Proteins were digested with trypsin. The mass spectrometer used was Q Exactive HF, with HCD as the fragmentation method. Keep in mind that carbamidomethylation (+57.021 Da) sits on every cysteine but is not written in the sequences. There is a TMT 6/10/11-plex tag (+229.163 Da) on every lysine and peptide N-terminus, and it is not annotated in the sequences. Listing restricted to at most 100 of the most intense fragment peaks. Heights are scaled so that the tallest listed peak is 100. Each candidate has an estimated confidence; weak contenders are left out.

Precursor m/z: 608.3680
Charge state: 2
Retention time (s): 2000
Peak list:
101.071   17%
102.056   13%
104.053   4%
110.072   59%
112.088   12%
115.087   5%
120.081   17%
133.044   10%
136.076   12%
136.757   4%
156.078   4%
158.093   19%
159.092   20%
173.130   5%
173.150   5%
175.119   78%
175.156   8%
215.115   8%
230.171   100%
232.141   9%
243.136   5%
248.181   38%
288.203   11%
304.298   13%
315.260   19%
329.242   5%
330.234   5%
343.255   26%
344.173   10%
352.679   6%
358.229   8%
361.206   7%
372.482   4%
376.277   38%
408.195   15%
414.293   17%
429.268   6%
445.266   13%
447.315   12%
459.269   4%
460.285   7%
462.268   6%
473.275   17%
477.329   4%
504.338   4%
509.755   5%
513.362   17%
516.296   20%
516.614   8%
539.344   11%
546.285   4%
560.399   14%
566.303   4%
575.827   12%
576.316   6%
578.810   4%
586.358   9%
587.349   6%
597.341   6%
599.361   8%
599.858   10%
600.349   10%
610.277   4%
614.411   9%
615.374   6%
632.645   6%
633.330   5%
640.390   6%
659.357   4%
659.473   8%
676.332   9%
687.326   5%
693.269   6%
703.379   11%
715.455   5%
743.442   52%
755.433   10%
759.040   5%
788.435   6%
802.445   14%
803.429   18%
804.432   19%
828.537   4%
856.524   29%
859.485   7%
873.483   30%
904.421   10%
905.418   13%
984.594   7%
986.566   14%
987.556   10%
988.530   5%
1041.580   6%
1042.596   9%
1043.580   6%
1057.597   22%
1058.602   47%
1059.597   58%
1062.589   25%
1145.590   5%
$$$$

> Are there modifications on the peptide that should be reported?
No reportable modification.

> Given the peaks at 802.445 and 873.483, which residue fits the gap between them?
Spacing 71.038 -> alanine (A), residue mass 71.037.

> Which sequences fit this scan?
LAVTELQGR
ID confidence: 0.99
Lower-ranked matches: none close

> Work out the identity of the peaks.
| m/z | ion |
|---|---|
| 230.17 | intact tag |
| 175.12 | y1 |
| 743.44 | b5 |
| 873.48 | y8 |
| 856.52 | b6 |
| 343.26 | b1 |
| 158.09 | y1-NH3 |
| 315.26 | a1 |
| 414.29 | b2 |
| 101.07 | imm(Q) |
| 513.36 | b3 |
| 802.45 | y7 |
| 102.06 | imm(E) |
| 112.09 | imm(R-NH3) |
| 703.38 | y6 |
| 599.86 | prec-NH3^2 |
| 232.14 | y2 |
| 614.41 | b4 |
| 599.36 | prec-H2O^2 |
| 215.12 | y2-NH3 |
| 984.59 | b7 |
| 715.46 | a5 |
| 828.54 | a6 |

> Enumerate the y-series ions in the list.
y1, y2, y6, y7 and y8.

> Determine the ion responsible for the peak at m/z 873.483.
The annotation at m/z 873.483 is y8, which stands for the last 8 residues (AVTELQGR), charge 1+.

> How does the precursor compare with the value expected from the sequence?
The m/z should be 608.3666 in theory, so the error is +2.4 ppm.

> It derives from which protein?
Peroxisomal ATPase PEX6 (Pex6, P54777), residues 155 to 163.